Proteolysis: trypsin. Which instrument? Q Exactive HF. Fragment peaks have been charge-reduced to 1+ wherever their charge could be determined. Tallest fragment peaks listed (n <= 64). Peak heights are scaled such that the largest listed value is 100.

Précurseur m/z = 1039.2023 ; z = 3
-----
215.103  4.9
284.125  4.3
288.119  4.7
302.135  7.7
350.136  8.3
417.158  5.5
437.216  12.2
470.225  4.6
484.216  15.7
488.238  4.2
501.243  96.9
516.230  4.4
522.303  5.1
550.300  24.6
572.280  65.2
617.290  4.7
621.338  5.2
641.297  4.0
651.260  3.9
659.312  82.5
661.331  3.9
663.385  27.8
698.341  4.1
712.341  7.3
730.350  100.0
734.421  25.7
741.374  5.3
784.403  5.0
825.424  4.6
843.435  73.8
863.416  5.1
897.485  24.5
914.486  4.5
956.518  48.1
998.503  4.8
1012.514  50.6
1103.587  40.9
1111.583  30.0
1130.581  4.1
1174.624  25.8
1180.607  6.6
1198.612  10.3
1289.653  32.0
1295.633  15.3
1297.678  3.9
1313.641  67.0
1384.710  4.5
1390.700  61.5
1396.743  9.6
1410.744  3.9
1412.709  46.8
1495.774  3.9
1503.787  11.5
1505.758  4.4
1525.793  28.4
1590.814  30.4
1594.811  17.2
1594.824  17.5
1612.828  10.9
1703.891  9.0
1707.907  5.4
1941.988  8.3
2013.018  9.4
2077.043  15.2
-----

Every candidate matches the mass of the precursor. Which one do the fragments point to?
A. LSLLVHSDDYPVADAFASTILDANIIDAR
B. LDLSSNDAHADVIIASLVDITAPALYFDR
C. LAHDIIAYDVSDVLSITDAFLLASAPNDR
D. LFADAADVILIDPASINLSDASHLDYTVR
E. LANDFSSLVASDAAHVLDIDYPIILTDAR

It is C, LAHDIIAYDVSDVLSITDAFLLASAPNDR. The b and y ion matches total 3 for A, 2 for B, 27 for C, 1 for D and 0 for E.

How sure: confident, 99%
Fragment assignments:
501.24 → y4+
572.28 → y5+
659.31 → y6+
730.35 → y7+
843.44 → y8+
956.52 → y9+
1103.59 → y10+
1174.62 → y11+
1289.65 → y12+
1390.70 → y13+
1503.79 → y14+
1590.81 → y15+
1703.89 → y16+
437.22 → b4+
550.30 → b5+
663.39 → b6+
734.42 → b7+
897.49 → b8+
1012.51 → b9+
1111.58 → b10+
1198.61 → b11+
1313.64 → b12+
1412.71 → b13+
1525.79 → b14+
1612.83 → b15+
1941.99 → b18+
2013.02 → b19+
484.22 → y4-NH3+
641.30 → y6-H2O+
712.34 → y7-H2O+
825.42 → y8-H2O+
1180.61 → b11-H2O+
1295.63 → b12-H2O+
1594.81 → b15-H2O+
1707.91 → b16-H2O+
522.30 → a5+
1384.71 → a13+
215.10 → internal DV
284.13 → internal DVS-H2O
288.12 → internal TDA
302.14 → internal DVS
350.14 → internal AYD